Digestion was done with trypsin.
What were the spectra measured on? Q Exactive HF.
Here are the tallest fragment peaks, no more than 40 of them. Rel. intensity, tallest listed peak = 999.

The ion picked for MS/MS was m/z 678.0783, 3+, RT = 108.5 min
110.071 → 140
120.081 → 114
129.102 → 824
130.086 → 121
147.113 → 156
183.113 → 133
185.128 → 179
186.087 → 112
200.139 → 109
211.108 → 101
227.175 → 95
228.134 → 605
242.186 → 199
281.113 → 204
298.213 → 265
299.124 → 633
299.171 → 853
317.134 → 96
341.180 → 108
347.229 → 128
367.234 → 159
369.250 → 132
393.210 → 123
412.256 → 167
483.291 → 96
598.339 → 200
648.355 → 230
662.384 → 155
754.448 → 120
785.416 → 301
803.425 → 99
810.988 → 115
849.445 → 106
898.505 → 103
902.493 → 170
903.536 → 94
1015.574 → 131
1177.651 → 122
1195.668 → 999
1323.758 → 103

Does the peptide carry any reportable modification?
Modifications to report: none.

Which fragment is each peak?
110.071 -> H immonium; 129.102 -> y1-H2O+; 130.086 -> y1-NH3+; 147.113 -> y1+; 185.128 -> int AL; 186.087 -> int NA; 200.139 -> a2+; 211.108 -> b2-NH3+; 227.175 -> int LL; 228.134 -> b2+; 242.186 -> y2-H2O+; 298.213 -> int ALL; 299.171 -> b3+; 347.229 -> y3+; 369.250 -> int ALLA; 393.210 -> y7++; 412.256 -> b4+; 598.339 -> y11++; 648.355 -> y6+; 662.384 -> y12++; 754.448 -> y14++; 785.416 -> y7+; 810.988 -> y15++; 898.505 -> y8+; 1177.651 -> y11-H2O+; 1195.668 -> y11+; 1323.758 -> y12+

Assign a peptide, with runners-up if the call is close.
INALLALKPSLIHSVDSLK (confident)